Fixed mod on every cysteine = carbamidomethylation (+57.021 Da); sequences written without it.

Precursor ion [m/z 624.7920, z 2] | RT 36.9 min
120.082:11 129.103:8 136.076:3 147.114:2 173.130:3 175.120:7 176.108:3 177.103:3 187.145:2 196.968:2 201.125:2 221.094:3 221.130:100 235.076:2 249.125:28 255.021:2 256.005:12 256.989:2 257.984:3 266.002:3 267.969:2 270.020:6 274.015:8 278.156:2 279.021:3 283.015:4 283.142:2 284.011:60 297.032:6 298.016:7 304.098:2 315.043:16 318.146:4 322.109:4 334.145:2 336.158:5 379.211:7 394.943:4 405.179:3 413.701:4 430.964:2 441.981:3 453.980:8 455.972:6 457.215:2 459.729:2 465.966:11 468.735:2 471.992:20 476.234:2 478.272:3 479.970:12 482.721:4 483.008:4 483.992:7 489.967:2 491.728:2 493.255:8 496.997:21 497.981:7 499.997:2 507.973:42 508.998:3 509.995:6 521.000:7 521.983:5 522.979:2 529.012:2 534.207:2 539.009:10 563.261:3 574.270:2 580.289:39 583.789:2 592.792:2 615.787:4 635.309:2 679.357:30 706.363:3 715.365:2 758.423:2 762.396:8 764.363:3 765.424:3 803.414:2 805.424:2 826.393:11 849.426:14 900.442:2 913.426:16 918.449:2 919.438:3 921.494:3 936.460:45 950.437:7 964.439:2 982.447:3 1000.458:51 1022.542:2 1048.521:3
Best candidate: TFSSM[+15.9949]VSNGFR (confidence 99%)
Monoisotopic mass: 1247.5605 Da
Precursor error: +7.2 ppm
Bonds covered: 9 of 10
Protein's organism: Homo sapiens
Observed mass: 1247.569 Da
Order taken from the database: G9-F10
Interpreted peaks:
120.082,immonium F
175.120,y(1)
221.130,a(2)
235.076,int(SM[+15.9949])
249.125,b(2)
304.098,int(SSM[+15.9949]-H2O)
318.146,b(3)-H2O
322.109,int(SSM[+15.9949])
334.145,int(SM[+15.9949]V)
336.158,b(3)
379.211,y(3)
405.179,b(4)-H2O
413.701,y(7) 2+
457.215,y(8) 2+
476.234,y(4)-NH3
491.728,y(9)-H2O 2+
493.255,y(4)
563.261,y(5)-NH3
574.270,y(10) 2+
580.289,y(5)
592.792,parent-CH4SO 2+
615.787,parent-H2O 2+
679.357,y(6)
762.396,y(7)-CH4SO
826.393,y(7)
849.426,y(8)-CH4SO
913.426,y(8)
936.460,y(9)-CH4SO
982.447,y(9)-H2O
1000.458,y(9)

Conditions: This one is from Homo sapiens. Proteins were cut into peptides with trypsin. MS2 fragmentation method: HCD.